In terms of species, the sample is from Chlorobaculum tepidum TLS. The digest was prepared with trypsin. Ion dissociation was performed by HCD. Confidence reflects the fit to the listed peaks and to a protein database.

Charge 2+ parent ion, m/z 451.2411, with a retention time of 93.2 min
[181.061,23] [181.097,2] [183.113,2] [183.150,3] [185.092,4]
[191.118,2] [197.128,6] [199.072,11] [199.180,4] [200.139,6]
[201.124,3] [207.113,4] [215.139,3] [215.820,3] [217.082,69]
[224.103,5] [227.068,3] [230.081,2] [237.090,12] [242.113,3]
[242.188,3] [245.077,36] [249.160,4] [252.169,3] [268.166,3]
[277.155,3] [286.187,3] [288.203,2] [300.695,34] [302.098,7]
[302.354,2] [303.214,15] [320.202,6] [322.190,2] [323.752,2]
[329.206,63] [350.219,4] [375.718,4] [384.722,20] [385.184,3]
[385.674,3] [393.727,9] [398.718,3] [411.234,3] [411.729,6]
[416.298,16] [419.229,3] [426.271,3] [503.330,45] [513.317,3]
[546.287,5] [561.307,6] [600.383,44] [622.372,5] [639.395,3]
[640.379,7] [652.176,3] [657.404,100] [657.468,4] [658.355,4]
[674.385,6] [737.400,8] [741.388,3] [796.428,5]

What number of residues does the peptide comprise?
8 residues.

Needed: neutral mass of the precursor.
900.468 Da; that is (m/z − 1.00728) times 2.

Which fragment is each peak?
int. SL-H2O	183.11
int. PS	185.09
int. SL	201.12
a2	217.08
int. GPS-H2O	224.10
b2-H2O	227.07
int. GPS	242.11
int. LK	242.19
b2	245.08
y4^2	252.17
y2-NH3	286.19
y5^2	300.70
b3	302.10
y2	303.21
y6-H2O^2	320.20
y6^2	329.21
y7-H2O^2	384.72
y7^2	393.73
y3	416.30
int. PSLK	426.27
y4	503.33
y5	600.38
y6-H2O	639.40
y6-NH3	640.38
y6	657.40

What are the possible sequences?
DEGPSLKR
Estimated probability: 99%

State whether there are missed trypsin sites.
Number missed: 1, directly after K7.